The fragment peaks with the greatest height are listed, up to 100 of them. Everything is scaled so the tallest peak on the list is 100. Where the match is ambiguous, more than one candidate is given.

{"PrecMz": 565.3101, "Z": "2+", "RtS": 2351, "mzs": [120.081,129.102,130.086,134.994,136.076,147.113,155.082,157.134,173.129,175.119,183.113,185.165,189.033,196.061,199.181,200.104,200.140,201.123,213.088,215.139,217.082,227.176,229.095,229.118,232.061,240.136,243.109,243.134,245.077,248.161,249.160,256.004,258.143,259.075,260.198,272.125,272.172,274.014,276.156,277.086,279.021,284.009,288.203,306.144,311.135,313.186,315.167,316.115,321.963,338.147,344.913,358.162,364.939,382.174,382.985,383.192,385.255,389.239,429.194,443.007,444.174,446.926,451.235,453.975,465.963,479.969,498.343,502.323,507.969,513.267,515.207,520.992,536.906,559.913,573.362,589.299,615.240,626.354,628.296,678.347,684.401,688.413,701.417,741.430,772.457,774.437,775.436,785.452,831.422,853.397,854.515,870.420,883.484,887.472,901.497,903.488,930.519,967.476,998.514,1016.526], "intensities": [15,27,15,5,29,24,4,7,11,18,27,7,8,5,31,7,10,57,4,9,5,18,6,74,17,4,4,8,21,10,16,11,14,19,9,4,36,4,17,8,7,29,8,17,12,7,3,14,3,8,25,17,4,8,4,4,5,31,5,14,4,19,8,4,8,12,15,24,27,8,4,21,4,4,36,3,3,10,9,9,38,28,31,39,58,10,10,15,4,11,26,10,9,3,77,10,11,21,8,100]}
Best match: IDEAQALLEK (firm, 99%)
Mods: none
Formula: C49H84N12O18
Mass error: +2.6 ppm
Backbone bonds with an ion: 9 of 9
Organism: Homo sapiens
Precursor neutral mass: 1128.606 Da
Residues whose order the peaks leave open: none
Marked peaks:
m/z 147.113: y1
m/z 276.156: y2
m/z 389.239: y3
m/z 502.323: y4
m/z 573.362: y5
m/z 701.417: y6
m/z 772.457: y7
m/z 901.497: y8
m/z 1016.526: y9
m/z 229.118: b2
m/z 358.162: b3
m/z 429.194: b4
m/z 628.296: b6
m/z 129.102: y1-H2O
m/z 130.086: y1-NH3
m/z 258.143: y2-H2O
m/z 883.484: y8-H2O
m/z 998.514: y9-H2O
m/z 201.123: a2
m/z 199.181: internal-LL-CO
m/z 200.104: internal-AQ
m/z 215.139: internal-LE-CO
m/z 217.082: internal-DE-CO
m/z 227.176: internal-LL
m/z 243.134: internal-LE
m/z 245.077: internal-DE
m/z 313.186: internal-QAL
m/z 316.115: internal-DEA
m/z 444.174: internal-DEAQ

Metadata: The specimen is from Homo sapiens. The technique used to fragment the peptides was HCD.